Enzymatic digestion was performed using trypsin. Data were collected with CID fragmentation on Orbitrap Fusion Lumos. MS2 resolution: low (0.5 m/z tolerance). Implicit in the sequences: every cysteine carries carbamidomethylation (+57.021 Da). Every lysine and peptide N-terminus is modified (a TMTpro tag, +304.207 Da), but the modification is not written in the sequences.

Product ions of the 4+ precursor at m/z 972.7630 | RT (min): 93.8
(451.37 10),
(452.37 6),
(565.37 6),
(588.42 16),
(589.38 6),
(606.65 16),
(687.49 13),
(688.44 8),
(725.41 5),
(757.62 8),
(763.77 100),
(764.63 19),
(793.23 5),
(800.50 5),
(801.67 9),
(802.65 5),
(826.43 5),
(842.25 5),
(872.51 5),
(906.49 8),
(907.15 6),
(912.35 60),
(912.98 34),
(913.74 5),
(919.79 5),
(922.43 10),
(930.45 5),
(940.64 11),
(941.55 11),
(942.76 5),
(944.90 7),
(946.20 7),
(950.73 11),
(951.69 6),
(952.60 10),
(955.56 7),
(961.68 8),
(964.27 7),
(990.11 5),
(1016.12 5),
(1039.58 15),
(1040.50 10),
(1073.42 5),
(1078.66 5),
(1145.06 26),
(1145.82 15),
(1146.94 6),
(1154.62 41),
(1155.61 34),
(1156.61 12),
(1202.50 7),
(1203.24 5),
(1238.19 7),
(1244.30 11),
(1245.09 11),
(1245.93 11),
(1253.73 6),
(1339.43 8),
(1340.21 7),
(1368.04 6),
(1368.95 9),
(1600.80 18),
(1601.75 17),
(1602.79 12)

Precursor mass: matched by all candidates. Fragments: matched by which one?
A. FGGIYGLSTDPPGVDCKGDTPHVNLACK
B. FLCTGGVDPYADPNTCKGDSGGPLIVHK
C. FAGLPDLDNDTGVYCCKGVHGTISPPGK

B
b and y ions matched to peaks: 9 for A, 24 for B and 4 for C.

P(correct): 0.99
Fragment assignments: 451.37 is y1 | 565.37 is b2 | 588.42 is y2 | 589.38 is y2 M+1 | 606.65 is y9 2+ | 687.49 is y3 | 725.41 is b3 | 763.77 is y16 3+ | 800.50 is y4 | 826.43 is b4 | 906.49 is b14 2+ | 912.35 is y20 3+ | 922.43 is b6-H2O | 940.64 is b6 | 950.73 is y21 3+ | 1039.58 is b7 | 1040.50 is b7 M+1 | 1145.06 is y16 2+ | 1154.62 is b8 | 1155.61 is b8 M+1 | 1244.30 is b17-H2O 2+ | 1339.43 is b19 2+ | 1368.04 is y20 2+ | 1600.80 is b12 | 1601.75 is b12 M+1